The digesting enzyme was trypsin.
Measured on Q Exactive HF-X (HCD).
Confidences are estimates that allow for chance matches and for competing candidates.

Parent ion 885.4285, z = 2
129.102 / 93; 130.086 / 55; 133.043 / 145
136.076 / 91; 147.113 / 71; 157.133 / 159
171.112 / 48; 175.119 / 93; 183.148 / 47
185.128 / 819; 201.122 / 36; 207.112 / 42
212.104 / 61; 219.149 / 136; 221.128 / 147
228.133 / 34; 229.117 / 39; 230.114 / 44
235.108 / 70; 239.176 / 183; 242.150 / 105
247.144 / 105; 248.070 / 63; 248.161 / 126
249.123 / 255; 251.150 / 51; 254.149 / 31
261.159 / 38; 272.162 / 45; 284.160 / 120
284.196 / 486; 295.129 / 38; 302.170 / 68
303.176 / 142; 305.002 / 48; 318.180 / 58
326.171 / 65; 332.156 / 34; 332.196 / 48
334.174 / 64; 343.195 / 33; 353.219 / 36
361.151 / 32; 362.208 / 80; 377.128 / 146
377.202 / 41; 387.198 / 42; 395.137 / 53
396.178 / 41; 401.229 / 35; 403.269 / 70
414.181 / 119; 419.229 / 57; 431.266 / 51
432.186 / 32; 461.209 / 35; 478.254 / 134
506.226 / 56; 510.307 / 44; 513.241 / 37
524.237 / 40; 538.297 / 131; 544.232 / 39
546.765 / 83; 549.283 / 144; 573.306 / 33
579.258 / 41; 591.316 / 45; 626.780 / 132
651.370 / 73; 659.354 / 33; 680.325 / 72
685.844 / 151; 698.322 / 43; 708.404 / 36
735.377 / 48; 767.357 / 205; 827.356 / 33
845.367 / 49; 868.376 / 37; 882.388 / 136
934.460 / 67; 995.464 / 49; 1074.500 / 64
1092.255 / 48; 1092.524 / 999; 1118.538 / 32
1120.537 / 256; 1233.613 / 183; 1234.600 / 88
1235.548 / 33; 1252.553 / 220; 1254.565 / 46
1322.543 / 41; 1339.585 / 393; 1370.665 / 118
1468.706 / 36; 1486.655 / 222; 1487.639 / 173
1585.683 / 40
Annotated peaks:
* 147.11 = y1 +K
* 248.16 = y2 +T
* 377.20 = y3 +E
* 478.25 = y4 +T
* 549.28 = y5 +A
* 680.33 = y6 +M
* 767.36 = y7 +S
* 882.39 = y8 +D
* 995.46 = y9 +L
* 1092.52 = y10 +P
* 546.77 = y10^2+
* 1252.55 = y11 +C[Carbamidomethyl]
* 626.78 = y11^2+
* 1339.59 = y12 +S
* 1486.66 = y13 +F
* 185.13 = b2 +IA
* 284.20 = b3 +V
* 431.27 = b4 +F
* 129.10 = y1-H2O
* 130.09 = y1-NH3
* 157.13 = a2
* 403.27 = a4
* 171.11 = int(AV)
* 201.12 = int(LD-CO)
* 207.11 = int(FS-CO)
* 219.15 = int(VF-CO)
* 229.12 = int(LD)
* 235.11 = int(FS)
* 247.14 = int(VF)
* 248.07 = int(SC[Carbamidomethyl])
* 318.18 = int(AVF)
* 326.17 = int(PLD)
* 334.17 = int(VFS)
* 377.13 = int(FSC[Carbamidomethyl]-H2O)
* 395.14 = int(FSC[Carbamidomethyl])
* 133.04 = imm(C(cam))
Proposed peptides:
#1 IAVFSC[Carbamidomethyl]PLDSMATETK (prob. 0.99)
Modifications: carbamidomethylation on C6
Molecular formula: C76H124N18O26S2
Calculated mass: 1768.8376 Da
Precursor error: +2.8 ppm
Intensity explained: 57%
Bonds covered: 14 of 15
Precursor neutral mass: 1768.842 Da
Residues whose order the peaks leave open: I1-A2